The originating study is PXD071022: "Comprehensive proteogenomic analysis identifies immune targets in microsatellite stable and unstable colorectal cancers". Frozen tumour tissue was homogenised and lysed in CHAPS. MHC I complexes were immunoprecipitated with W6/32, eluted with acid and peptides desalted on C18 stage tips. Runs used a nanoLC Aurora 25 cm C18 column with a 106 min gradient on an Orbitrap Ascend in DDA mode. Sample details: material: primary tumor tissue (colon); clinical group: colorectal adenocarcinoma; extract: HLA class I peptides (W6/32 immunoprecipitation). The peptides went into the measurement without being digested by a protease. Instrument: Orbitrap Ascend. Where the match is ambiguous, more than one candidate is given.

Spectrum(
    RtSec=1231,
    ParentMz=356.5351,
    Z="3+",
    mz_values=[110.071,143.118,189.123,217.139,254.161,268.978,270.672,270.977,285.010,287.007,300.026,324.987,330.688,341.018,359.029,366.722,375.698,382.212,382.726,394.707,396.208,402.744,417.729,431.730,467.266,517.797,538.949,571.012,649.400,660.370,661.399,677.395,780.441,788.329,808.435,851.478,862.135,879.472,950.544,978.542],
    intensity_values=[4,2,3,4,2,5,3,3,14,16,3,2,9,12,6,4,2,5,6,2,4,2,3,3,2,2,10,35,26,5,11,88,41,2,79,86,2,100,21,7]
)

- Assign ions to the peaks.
  y2 = 189.123 | b4^2+ = 270.672 | b5 = 677.395 | b6 = 808.435 | b7 = 879.472 | b8 = 978.542 | b5-NH3 = 660.370 | b5-NH3^2+ = 330.688 | b6-NH3^2+ = 396.208 | b7-NH3^2+ = 431.730 | a5 = 649.400 | a6 = 780.441 | a7 = 851.478 | a8 = 950.544 | Imm-H = 110.071

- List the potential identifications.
  1) RLRNHMAVA (confident, 98%)

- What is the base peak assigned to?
  m/z 879.472 is b7: the first 7 residues (RLRNHMA), charge 1+.